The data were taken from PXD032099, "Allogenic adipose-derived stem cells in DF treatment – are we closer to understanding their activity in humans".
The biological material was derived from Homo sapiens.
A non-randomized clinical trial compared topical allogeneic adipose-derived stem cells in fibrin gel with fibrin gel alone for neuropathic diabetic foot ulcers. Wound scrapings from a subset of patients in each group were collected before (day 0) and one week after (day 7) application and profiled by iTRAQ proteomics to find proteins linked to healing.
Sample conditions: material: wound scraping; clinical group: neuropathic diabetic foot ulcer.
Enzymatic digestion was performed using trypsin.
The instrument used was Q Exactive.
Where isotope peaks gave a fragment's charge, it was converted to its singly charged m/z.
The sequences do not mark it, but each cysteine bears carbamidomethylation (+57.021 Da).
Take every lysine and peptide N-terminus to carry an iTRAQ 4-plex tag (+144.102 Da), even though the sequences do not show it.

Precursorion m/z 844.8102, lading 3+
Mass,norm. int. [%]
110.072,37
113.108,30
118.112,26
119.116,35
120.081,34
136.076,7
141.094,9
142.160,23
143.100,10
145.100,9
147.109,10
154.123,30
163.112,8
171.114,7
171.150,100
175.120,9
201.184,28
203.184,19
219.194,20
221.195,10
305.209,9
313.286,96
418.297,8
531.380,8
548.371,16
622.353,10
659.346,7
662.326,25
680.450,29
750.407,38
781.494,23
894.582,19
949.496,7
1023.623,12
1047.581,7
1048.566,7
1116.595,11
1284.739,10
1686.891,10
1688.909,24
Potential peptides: {"SIITYVVAFYHYFSKMK via the M+3 peak": 0.60, "ATGRPPPTVTWRRGDGQPLGLR": 0.15, "another sequence or form": 0.25}
The evidence is split between these peptides.
Peaks accounted for (best match):
781.494 y4
110.072 H immonium
120.081 F immonium
136.076 Y immonium